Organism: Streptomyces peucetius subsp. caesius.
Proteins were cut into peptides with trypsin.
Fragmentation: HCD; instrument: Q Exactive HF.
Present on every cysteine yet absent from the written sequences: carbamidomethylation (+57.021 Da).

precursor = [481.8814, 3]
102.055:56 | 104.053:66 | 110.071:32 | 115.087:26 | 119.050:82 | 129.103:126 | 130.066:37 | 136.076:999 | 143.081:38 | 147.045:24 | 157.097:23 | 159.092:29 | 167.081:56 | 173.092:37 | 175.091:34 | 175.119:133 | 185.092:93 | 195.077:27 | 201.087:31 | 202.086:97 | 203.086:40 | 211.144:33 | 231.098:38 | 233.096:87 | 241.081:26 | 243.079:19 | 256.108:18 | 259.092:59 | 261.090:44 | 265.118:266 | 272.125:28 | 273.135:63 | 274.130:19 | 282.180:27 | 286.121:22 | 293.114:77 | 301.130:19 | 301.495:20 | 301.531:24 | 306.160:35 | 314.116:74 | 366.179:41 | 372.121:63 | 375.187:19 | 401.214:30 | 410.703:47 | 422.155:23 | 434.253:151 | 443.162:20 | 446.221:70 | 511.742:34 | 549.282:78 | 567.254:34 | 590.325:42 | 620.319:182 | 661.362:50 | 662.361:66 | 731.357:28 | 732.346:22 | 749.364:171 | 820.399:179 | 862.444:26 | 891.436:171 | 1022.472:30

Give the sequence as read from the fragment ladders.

Precursor neutral mass is 1442.622 Da (m/z 481.8814, charge state 3+).

y ladder from the C-terminus, baseline water + proton = 19.018:
y1 175.119: +156.101 = R
y2 306.160: +131.041 = M
y3 434.253: +128.093 = K
y4 549.282: +115.029 = D
y5 620.319: +71.037 = A
y6 749.364: +129.045 = E
y7 820.399: +71.035 = A
y8 891.436: +71.037 = A
y9 1022.472: +131.036 = M
Interval from the last y ion to the full peptide (MH+): 421.16 = a gap, left open

b ions, from the N-terminus, starting at a proton (1.007):
b2 293.114: +292.107 = a gap, perhaps E + Y
b3 422.155: +129.041 = E

Partial sequence: [292.107]EMAAEADKMR.

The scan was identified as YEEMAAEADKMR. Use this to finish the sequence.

292.107: YE, 292.106 by calculation
Whole peptide: calculated 1442.617 Da, measured 1442.622.

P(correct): 99%
Matched peaks:
102.055  imm E
104.053  imm M
115.087  internal-AA-CO
136.076  imm Y
143.081  internal-AA
173.092  internal-AE-CO
175.091  internal-MA-CO
175.119  y1
201.087  internal-AE
203.086  internal-MA
231.098  internal-EE-CO
233.096  internal-EM-CO
241.081  internal-EE-H2O
243.079  internal-EM-H2O
259.092  internal-EE
261.090  internal-EM
265.118  a2
272.125  internal-AAE
293.114  b2
306.160  y2
366.179  y6-H2O²⁺
375.187  y6²⁺
410.703  y7²⁺
422.155  b3
434.253  y3
446.221  y8²⁺
511.742  y9²⁺
549.282  y4
567.254  y10-H2O²⁺
620.319  y5
731.357  y6-H2O
749.364  y6
820.399  y7
891.436  y8
1022.472  y9